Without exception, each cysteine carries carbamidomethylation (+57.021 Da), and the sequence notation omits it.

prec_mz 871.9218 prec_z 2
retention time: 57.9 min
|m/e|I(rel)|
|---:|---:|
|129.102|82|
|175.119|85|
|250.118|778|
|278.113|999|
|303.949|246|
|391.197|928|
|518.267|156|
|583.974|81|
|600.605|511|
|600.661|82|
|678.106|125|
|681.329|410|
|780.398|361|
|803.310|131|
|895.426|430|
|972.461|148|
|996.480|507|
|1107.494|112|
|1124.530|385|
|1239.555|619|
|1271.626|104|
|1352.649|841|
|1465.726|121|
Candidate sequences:
1. NYILDQTN[+0.9840]VYGSAQR - 99%
Modified residues: deamidation on N8 | Chemical formula: C75H115N21O27 | Error: +1.1 ppm | Share of listed intensity explained: 80% | Backbone bonds with an ion: 10 of 14 | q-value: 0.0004 | Protein: Heterogeneous nuclear ribonucleoprotein U-like protein 1 (Hnrnpul1, Q8VDM6) | Position in protein: 502-516 | Organism: Mus musculus | Observed mass: 1741.829 Da | Order not shown by the fragments: N1-Y2, G11-Q14
Matched peaks: 175.12 y1+, 518.27 y5+, 681.33 y6+, 780.40 y7+, 895.43 y8+, 996.48 y9+, 1124.53 y10+, 1239.56 y11+, 1352.65 y12+, 1465.73 y13+, 278.11 b2+, 391.20 b3+, 250.12 a2+

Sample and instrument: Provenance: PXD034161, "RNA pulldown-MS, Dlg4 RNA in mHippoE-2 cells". Origin (species): Mus musculus. Recorded for this sample: strain: mHippoE-2; material: hippocampal cell line lysate; extract: RNA pulldown, streptavidin-agarose, biotin elution. Digested with trypsin. Instrument = Q Exactive HF.